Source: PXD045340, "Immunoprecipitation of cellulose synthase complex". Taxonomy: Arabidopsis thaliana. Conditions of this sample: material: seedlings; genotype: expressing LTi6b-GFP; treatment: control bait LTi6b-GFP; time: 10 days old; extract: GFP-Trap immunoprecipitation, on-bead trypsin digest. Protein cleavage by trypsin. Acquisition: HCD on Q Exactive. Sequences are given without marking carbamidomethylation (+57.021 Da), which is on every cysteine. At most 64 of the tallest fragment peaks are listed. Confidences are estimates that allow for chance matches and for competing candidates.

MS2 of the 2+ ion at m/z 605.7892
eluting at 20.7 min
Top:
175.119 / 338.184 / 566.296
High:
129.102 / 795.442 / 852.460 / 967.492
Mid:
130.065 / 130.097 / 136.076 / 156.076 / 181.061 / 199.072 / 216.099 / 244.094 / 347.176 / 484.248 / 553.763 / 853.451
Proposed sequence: NEDGTKVEYR
Posterior probability: 99%
Calculated mass: 1209.5626 Da; Cleavages seen: 6 of 9; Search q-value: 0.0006; Measured neutral mass: 1209.564 Da; Cleavage: one end was not made by the enzyme; Order not shown by the fragments: N1-E2, T5-K6, V7-E8
Assignments: {"175.119": "y1", "338.184": "y2", "566.296": "y4", "967.492": "y8", "852.460": "y7", "795.442": "y6", "136.076": "immonium Y", "216.099": "a2", "484.248": "y8^2", "244.094": "b2"}